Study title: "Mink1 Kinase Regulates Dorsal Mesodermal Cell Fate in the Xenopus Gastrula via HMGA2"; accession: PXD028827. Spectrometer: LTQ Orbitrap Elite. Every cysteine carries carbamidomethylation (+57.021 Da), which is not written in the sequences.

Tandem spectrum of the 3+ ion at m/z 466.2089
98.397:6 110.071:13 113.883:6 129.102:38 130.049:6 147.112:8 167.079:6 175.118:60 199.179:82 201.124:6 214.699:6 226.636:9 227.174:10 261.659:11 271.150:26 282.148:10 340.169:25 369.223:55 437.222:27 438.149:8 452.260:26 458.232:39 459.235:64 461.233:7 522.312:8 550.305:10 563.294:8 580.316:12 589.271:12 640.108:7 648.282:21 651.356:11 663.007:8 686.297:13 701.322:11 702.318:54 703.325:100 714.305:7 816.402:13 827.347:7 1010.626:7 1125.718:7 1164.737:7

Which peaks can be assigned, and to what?
y1 175.118 | y4-H3PO4++ 226.636 | b2 271.150 | b3-H3PO4 340.169 | y3 369.223 | b4-H3PO4 437.222 | b3 438.149 | y4-H3PO4 452.260 | b5-H3PO4 550.305 | y5-H3PO4 580.316 | b5 648.282 | y6-H3PO4 651.356

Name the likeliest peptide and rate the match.
RNS(ph)PLAQT(ph)PPR (confidence 99%)

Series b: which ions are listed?
b2, b3 and b5.

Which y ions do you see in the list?
y1 and y3.

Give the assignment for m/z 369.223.
m/z 369.223, ion y3, the last 3 residues (PPR), charge 1+.